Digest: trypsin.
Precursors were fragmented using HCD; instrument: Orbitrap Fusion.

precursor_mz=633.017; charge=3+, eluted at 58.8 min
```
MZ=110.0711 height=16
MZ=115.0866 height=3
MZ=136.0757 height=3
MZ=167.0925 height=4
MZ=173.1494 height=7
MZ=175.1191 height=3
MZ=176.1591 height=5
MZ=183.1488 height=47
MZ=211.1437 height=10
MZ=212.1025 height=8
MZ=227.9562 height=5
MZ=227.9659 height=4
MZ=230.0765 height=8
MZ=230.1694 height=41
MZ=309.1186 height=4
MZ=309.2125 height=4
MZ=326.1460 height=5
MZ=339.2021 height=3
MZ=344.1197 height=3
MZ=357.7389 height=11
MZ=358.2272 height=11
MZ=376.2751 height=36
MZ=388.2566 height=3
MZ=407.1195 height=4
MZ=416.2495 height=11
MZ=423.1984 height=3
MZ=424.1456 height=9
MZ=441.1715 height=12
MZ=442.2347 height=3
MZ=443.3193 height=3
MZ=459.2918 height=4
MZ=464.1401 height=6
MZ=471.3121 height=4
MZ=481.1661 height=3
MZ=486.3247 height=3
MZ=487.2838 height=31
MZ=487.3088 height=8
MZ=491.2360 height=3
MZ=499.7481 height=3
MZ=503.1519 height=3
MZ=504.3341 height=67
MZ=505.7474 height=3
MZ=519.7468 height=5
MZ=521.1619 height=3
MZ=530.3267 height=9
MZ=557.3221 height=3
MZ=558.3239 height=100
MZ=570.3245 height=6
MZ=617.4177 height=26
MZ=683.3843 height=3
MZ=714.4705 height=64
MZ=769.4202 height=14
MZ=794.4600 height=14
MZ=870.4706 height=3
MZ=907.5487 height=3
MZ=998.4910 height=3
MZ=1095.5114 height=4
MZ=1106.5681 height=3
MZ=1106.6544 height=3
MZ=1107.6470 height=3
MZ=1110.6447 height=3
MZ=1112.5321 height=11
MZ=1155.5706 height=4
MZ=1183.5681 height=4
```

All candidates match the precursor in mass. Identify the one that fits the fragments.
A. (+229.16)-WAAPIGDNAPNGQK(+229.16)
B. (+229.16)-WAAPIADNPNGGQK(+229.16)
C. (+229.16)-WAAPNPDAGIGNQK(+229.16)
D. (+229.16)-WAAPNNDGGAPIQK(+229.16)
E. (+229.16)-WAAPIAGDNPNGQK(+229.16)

Option: D; peptide: (+229.16)-WAAPNNDGGAPIQK(+229.16). Matched b and y fragment ions: 5 for A, 5 for B, 6 for C, 13 for D and 5 for E.

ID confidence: 99%
Annotation: 376.2751 [y1], 504.3341 [y2], 617.4177 [y3], 309.2125 [y3 2+], 714.4705 [y4], 357.7389 [y4 2+], 416.2495 [b1], 487.2838 [b2], 558.3239 [b3], 769.4202 [b5], 998.4910 [b7], 1112.5321 [b9], 1183.5681 [b10], 486.3247 [y2-H2O], 487.3088 [y2-NH3], 1095.5114 [b9-NH3], 388.2566 [a1], 459.2918 [a2], 530.3267 [a3], 1155.5706 [a10], 183.1488 [PI-CO internal], 211.1437 [PI internal], 212.1025 [PN internal], 230.0765 [ND internal], 326.1460 [PNN internal], 339.2021 [PIQ internal], 344.1197 [NND internal], 441.1715 [PNND internal], 230.1694 [whole tag]